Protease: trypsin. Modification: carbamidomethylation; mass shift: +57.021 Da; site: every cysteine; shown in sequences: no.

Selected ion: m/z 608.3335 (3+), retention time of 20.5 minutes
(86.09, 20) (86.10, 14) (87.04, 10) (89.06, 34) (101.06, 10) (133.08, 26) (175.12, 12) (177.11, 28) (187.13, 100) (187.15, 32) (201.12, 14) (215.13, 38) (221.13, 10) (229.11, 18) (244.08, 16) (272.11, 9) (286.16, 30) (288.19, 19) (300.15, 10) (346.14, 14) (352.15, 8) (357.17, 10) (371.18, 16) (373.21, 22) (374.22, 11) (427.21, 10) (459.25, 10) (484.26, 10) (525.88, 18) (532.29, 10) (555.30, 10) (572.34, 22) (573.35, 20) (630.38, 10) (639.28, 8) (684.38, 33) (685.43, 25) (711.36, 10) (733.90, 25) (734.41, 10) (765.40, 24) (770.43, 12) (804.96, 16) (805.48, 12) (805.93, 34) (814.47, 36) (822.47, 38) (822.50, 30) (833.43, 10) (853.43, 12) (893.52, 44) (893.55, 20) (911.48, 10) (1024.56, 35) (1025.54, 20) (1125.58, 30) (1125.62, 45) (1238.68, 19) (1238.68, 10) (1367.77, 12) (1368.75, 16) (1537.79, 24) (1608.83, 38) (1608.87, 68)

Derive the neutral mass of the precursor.
Taking the proton mass 1.00728 off the m/z and then multiplying by 3 gives 1821.979 Da.

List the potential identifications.
TIAAVELTMAHLINAVR (0.99)

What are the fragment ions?
175.12 is y1; 187.15 is a2; 459.25 is y4; 572.34 is y5; 684.38 is y12^2+; 685.43 is y6; 733.90 is y13^2+; 804.96 is y15^2+; 805.48 is y7-17; 822.50 is y7; 893.52 is y8; 1024.56 is y9; 1125.62 is y10; 1238.68 is y11; 1367.77 is y12; 1608.87 is y15

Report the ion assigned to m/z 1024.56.
The signal at m/z 1024.56 is annotated y9: the last 9 residues (MAHLINAVR), charge 1+.